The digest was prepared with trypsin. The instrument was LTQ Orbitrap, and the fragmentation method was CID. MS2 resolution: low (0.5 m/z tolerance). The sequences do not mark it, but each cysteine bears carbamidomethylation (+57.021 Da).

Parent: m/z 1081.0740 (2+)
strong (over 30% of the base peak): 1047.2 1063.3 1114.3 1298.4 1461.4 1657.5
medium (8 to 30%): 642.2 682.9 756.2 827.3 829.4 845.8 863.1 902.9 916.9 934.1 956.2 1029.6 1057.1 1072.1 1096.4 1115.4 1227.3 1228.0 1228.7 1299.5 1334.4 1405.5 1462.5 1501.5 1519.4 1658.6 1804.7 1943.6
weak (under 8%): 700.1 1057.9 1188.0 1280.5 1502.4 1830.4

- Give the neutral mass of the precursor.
  2160.133 Da. Working: subtract the proton mass 1.00728 from the m/z, then multiply by 2.

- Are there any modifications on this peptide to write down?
  Modifications to report: none.

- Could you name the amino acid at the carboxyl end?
  K, that is, lysine.

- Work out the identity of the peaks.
  642.2 -> y6, 756.2 -> y7, 827.3 -> y8, 956.2 -> y9, 1057.1 -> y10, 1114.3 -> y11, 1227.3 -> y12, 1298.4 -> y13, 1461.4 -> y14, 1657.5 -> y16, 829.4 -> y16^2, 1804.7 -> y17, 902.9 -> y17^2, 700.1 -> b6, 863.1 -> b7, 934.1 -> b8, 1047.2 -> b9, 1334.4 -> b12, 1405.5 -> b13, 1519.4 -> b14, 1830.4 -> b17, 1943.6 -> b18, 1096.4 -> y11-H2O, 1280.5 -> y13-H2O, 1501.5 -> b14-H2O, 1072.1 -> precursor-H2O^2, 1057.9 -> y10 M+1, 1115.4 -> y11 M+1, 1299.5 -> y13 M+1, 1462.5 -> y14 M+1, 1658.6 -> y16 M+1

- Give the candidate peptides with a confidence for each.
  QLDFPVYALGTEANPVDIAK
Assignment confidence: 99%

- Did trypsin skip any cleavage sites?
  None.

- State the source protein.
  Signal recognition particle protein (ffh, A0A2T5IAF9), residues 155 to 174.